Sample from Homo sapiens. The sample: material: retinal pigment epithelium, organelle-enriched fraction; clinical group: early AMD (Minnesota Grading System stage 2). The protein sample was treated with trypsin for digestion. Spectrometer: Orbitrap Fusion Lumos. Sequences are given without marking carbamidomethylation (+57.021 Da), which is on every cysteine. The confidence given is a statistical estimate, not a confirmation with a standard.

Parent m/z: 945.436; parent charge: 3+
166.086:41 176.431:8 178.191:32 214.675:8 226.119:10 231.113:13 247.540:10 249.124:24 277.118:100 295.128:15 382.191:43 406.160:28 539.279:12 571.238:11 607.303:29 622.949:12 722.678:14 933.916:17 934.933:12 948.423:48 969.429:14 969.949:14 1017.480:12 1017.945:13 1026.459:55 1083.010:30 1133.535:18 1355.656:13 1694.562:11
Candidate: LMHPQPEDPAKESYQDANLVFEEF (0.90)
PTMs: none
Calculated monoisotopic mass: 2833.2905 Da
Explained intensity: 70%
Bonds covered: 10 of 23
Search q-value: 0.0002
Taxon: Homo sapiens
Measured neutral mass: 2833.286 Da
Specificity: one end was not made by the enzyme
Stretches of unproven order: L1-H3, P4-Q5, P6-D8, P9-D16, F21-E22
Annotated peaks: 166.086 = y1+ +F | 295.128 = y2+ +E | 571.238 = y4+ +FE | 382.191 = b3+ +LMH | 607.303 = b5+ +PQ | 948.423 = b8+ +PED | 933.916 = b16++ | 969.429 = b17++ +A | 1026.459 = b18++ +N | 1083.010 = b19++ +L | 277.118 = y2-H2O+ | 406.160 = y3-H2O+ | 934.933 = y16-H2O++ | 1017.945 = b18-NH3++ | 226.119 = int(PQ)